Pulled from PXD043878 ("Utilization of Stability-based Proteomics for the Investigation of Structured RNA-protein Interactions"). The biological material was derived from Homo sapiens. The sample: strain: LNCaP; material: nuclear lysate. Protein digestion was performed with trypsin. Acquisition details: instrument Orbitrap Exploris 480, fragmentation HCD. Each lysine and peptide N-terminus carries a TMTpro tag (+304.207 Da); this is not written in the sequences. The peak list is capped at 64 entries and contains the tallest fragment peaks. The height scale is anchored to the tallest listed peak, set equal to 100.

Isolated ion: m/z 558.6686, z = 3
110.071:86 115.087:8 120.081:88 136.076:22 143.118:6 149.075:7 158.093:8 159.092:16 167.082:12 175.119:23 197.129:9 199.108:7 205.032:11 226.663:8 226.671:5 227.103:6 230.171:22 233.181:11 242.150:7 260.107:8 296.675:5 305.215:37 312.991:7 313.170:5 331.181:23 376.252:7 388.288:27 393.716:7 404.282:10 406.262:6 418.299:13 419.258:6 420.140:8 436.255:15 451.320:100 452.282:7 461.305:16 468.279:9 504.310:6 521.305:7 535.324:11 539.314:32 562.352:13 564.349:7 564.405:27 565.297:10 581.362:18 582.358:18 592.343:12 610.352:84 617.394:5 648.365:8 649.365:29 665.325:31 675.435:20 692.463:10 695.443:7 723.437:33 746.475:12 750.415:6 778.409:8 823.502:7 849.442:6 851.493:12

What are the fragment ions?
immonium F = 120.081; IQ internal = 242.150; QM internal = 260.107; tag ion = 305.215; y1 = 451.320; b1 = 452.282; b2-H2O = 521.305; b2 = 539.314; y2 = 564.405; a3 = 582.358; b3-H2O = 592.343; b3 = 610.352; y3-NH3 = 675.435; y3 = 692.463; a4 = 695.443; b4 = 723.437; y4 = 823.502; b5 = 851.493

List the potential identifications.
1. FSAIQMQLK: secure